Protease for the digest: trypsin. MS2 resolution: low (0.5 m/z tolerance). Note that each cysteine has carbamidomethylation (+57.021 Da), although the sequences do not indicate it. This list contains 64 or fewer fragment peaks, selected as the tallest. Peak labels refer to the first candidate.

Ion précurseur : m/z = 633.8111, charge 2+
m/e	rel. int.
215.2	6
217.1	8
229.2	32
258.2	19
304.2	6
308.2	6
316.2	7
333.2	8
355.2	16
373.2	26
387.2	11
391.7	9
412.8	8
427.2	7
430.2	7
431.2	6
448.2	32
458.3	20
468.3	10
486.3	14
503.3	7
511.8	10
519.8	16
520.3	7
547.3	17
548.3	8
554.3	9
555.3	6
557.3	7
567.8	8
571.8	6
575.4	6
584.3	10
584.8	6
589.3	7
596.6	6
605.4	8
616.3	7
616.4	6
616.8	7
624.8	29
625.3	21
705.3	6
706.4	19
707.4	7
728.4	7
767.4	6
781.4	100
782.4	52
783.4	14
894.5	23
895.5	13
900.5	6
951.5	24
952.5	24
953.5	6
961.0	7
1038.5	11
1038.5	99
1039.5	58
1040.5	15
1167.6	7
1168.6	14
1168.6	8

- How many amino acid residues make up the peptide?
  Peptide length = 12 residues.

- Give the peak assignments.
  333.2 [y3 +GEK], 448.2 [y4 +D], 547.3 [y5 +V], 781.4 [y7 +FS], 894.5 [y8 +L], 951.5 [y9 +G], 1038.5 [y10 +S], 519.8 [y10++], 1167.6 [y11 +E], 584.3 [y11++], 229.2 [b2 +VE], 373.2 [b4 +SG], 486.3 [b5 +L], 258.2 [y2-H2O], 430.2 [y4-H2O], 355.2 [b4-H2O], 468.3 [b5-H2O], 458.3 [a5], 605.4 [a6], 624.8 [parent-H2O++], 782.4 [y7 M+1], 895.5 [y8 M+1], 1039.5 [y10 M+1]

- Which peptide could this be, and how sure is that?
  VESGLFSVDGEK
Estimated confidence: near certain

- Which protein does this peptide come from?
  Sphingoid long chain base kinase 4 (LCB4, Q12246), residues 581 to 592.

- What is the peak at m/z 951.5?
  That's y9 at m/z 951.5, in other words the last 9 residues (GLFSVDGEK), charge 1+.

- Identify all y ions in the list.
  y3, y4, y5, y7, y8, y9, y10 and y11.

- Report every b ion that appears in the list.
  b2, b4 and b5.